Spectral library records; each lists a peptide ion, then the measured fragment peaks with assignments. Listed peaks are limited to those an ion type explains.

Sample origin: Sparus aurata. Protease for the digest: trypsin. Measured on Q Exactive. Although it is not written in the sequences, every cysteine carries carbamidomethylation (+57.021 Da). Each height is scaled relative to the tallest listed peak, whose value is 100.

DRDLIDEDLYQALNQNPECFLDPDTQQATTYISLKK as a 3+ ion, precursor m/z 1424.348
<pre>
326.171:15 "int LDP"
387.132:11 "int PEC"
387.162:11 "b3"
475.323:33 "y4"
613.329:22 "b5"
728.354:30 "b6"
762.310:38 "int PECFLD"
797.425:67 "y14++"
852.518:12 "y7"
953.566:11 "y8"
954.566:13 "y8 M+1"
972.424:17 "b8"
1024.593:13 "y9"
1085.507:27 "b9"
1178.067:26 "y20++"
1248.573:33 "b10"
1376.629:32 "b11"
1377.632:34 "b11 M+1"
1447.660:19 "b12"
1560.747:35 "b13"
1593.846:100 "y14"
1674.784:27 "b14"
1708.866:35 "y15"
1802.845:23 "b15"
1821.945:20 "y16"
1916.880:36 "b16"
1917.889:46 "b16 M+1"
2355.126:23 "y20"
</pre>
Confidence in the match: 0.99

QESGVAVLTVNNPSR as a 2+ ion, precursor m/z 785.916
<pre>
175.118:27 "y1"
230.112:35 "a2"
240.096:14 "b2-H2O"
241.080:19 "b2-NH3"
258.107:40 "b2"
384.149:15 "b4-H2O"
385.133:21 "b4-NH3"
484.201:18 "b5-NH3"
555.239:34 "b6-NH3"
587.287:21 "y5"
686.354:31 "y6"
776.906:73 "precursor-H2O++"
900.484:100 "y8"
999.551:69 "y9"
1070.590:99 "y10"
1226.669:14 "y12"
1313.711:47 "y13"
</pre>
Confidence in the match: 0.99